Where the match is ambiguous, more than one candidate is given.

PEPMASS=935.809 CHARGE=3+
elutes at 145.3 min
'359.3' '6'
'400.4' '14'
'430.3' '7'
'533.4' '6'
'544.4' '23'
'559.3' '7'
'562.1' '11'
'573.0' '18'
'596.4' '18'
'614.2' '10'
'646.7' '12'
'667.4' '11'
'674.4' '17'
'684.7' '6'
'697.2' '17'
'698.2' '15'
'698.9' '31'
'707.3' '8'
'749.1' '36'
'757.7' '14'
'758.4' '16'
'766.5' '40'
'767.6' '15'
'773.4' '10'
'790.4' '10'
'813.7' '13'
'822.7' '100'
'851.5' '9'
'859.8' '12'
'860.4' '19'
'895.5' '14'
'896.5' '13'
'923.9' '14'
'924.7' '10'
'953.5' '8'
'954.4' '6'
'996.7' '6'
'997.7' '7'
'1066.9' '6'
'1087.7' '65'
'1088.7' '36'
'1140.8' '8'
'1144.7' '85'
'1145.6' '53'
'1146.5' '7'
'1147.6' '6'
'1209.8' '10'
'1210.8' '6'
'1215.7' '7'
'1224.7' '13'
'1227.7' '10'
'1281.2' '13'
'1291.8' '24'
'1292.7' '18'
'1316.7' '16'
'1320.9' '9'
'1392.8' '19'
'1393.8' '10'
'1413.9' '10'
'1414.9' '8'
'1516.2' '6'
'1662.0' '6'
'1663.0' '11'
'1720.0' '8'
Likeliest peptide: (tmt)-GIPVAVETSGSWTFGPGC(cam)VDEALAR (confidence 0.99)
PTMs: a TMT 6/10/11-plex tag on the N-terminus and carbamidomethylation on C18
Chemical formula: C121[13C]4H194N31[15N]O39S
Calculated monoisotopic mass: 2804.4006 Da
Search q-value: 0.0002
Measured neutral mass: 2804.405 Da
Marked peaks:
* 359.3 = y3
* 400.4 = b2
* 430.3 = y4
* 544.4 = y10 2+
* 559.3 = y5
* 573.0 = y11 2+
* 596.4 = b4
* 646.7 = y12 2+
* 667.4 = b5
* 674.4 = y6
* 697.2 = y13 2+
* 707.3 = b12 2+
* 749.1 = b13-H2O 2+
* 766.5 = b6
* 767.6 = b6 isotope
* 773.4 = y7
* 822.7 = b14-H2O 2+
* 860.4 = b15 2+
* 895.5 = b7
* 996.7 = b8
* 1066.9 = b19 2+
* 1087.7 = y10
* 1088.7 = y10 isotope
* 1140.8 = b10
* 1144.7 = y11
* 1145.6 = y11 isotope
* 1209.8 = b11-H2O
* 1210.8 = b11-H2O isotope
* 1227.7 = b11
* 1291.8 = y12
* 1292.7 = y12 isotope
* 1392.8 = y13
* 1393.8 = y13 isotope
* 1413.9 = b12
* 1414.9 = b12 isotope
* 1662.0 = b14

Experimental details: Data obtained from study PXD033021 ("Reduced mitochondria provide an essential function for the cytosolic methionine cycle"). Source species: Paratrimastix pyriformis. Experimental condition: material: cells; tmt channels: differential centrifugation subcellular fractions (LOPIT). The digest was prepared with trypsin. Acquisition: CID on Orbitrap Fusion. MS2 resolution: low (0.5 m/z tolerance).